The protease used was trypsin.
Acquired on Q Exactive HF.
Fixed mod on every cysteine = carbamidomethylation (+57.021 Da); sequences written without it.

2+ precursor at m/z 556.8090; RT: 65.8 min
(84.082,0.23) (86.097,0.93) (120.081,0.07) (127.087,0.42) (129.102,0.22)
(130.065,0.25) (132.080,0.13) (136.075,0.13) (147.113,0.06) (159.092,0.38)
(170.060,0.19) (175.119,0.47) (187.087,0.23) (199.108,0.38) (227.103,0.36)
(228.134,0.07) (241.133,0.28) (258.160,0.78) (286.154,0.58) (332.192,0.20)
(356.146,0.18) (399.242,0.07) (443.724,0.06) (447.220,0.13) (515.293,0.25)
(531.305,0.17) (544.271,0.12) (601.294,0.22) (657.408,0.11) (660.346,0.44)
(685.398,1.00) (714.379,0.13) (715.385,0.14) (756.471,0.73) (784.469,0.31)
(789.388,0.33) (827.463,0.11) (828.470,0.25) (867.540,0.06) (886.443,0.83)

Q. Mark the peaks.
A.
86.097: immonium L/I
258.160: a2+
286.154: b2+
159.092: immonium W
84.082: immonium K-NH3
129.102: y1-H2O+
601.294: y7+
332.192: y4+
447.220: y5+
714.379: y8+
544.271: y6+
827.463: y9+
399.242: b3+
147.113: y1+

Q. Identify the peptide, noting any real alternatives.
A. WVILGPN(deam)GAGK (0.98)

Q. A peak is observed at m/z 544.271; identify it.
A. At m/z 544.271 the ion is y6+, which denotes the last 6 residues (PNGAGK), charge 1+.